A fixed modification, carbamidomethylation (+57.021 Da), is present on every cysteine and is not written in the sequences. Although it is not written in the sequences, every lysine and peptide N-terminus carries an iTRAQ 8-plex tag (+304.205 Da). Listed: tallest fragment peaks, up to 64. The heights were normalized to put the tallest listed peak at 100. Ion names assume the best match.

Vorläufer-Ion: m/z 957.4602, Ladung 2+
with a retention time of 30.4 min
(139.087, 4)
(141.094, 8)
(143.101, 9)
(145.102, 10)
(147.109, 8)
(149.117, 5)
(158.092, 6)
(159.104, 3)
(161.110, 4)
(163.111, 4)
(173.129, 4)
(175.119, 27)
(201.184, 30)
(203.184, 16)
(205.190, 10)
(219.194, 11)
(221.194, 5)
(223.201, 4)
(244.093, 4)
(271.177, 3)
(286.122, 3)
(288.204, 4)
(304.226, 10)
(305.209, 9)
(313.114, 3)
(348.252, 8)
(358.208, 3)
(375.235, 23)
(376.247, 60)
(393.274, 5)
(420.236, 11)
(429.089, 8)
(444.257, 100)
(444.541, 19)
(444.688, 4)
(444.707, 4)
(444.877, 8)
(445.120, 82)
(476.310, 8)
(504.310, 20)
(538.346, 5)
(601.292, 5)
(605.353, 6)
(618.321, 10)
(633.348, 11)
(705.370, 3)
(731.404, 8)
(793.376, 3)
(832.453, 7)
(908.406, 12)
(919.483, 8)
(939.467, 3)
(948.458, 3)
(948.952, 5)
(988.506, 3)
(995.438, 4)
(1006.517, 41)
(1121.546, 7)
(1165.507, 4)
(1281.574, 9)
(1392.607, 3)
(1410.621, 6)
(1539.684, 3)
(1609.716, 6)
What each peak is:
- 175.119: y1
- 288.204: y2
- 375.235: y3
- 618.321: y5
- 731.404: y6
- 832.453: y7
- 919.483: y8
- 1006.517: y9
- 1121.546: y10
- 1281.574: y11
- 376.247: b1
- 504.310: b2
- 633.348: b3
- 793.376: b4
- 908.406: b5
- 995.438: b6
- 1539.684: b11
- 158.092: y1-NH3
- 271.177: y2-NH3
- 358.208: y3-NH3
- 601.292: y5-NH3
- 988.506: y9-H2O
- 1165.507: b8-H2O
- 1609.716: b12-NH3
- 348.252: a1
- 476.310: a2
- 605.353: a3
- 948.458: precursor-H2O++
- 948.952: precursor-NH3++
- 244.093: int(NE)
- 305.209: whole tag
Peptide call: AQECDSSTLNESIR
Confidence: 0.99
Precursor error: -2.3 ppm
Explained intensity: 44%
Backbone bonds with an ion: 12 of 13
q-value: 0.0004
Residues whose order the peaks leave open: N10-E11

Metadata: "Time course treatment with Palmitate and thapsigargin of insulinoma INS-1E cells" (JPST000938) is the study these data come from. Taxon: Rattus rattus. Digested with trypsin. The fragmentation method was HCD, and the measurements were made on LTQ Orbitrap Velos.